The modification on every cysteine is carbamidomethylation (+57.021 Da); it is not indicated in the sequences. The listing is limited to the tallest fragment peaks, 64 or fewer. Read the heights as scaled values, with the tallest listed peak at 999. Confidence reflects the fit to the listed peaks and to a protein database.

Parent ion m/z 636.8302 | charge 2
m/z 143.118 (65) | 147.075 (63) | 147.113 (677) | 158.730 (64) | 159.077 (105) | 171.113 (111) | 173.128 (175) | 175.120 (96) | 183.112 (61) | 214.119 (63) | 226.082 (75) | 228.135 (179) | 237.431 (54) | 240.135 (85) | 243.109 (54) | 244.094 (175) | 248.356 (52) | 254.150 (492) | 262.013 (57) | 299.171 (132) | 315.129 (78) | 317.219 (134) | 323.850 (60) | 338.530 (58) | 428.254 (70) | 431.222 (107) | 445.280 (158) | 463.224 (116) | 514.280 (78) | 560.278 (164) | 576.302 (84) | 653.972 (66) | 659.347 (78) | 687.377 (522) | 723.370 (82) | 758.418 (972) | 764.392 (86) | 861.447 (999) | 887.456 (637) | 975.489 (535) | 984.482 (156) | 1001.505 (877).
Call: ASLNEANQQGIK
Match confidence: 99%
Precursor mass error: -0.9 ppm | Explained intensity: 63% | Cleavages seen: 8 of 11 | Source protein: Histone H1 (CELE_ZK484.3, O44895) | Protein positions: 54-65 | Taxon: Caenorhabditis elegans | Precursor neutral mass: 1271.646 Da | Residues whose order the peaks leave open: A1-S2, N7-Q8, G10-I11
Peak assignments: 143.118 -> internal GI-CO | 147.113 -> y(1) | 159.077 -> b(2) | 171.113 -> internal GI | 226.082 -> internal NE-H2O | 228.135 -> internal LN | 243.109 -> internal NQ | 244.094 -> internal NE | 254.150 -> b(3)-H2O | 299.171 -> internal QGI | 315.129 -> internal NEA | 317.219 -> y(3) | 428.254 -> y(4)-NH3 | 445.280 -> y(4) | 687.377 -> y(6) | 758.418 -> y(7) | 887.456 -> y(8) | 984.482 -> y(9)-NH3 | 1001.505 -> y(9)

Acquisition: Material from Caenorhabditis elegans was analysed. RNA pulldown study to find proteins that read 5-methylcytosine (m5C) and its oxidised derivatives (hm5C, hm5Cm, f5C) in C. elegans. Biotinylated RNA baits carrying modified cytosines in single-strand, double-strand and loop contexts were incubated with whole-worm lysates from gravid adults, with beads-only and unmodified-C baits as controls, in biological triplicate. Experimental condition: material: whole worm lysate, RNA bait pulldown; time: gravid adult; medium: NGM plates with E. coli HB101. Digest: trypsin. The measurements were made on Q Exactive. These are deconvoluted peaks, so an ion of higher charge, the precursor included, can appear at its 1+ m/z.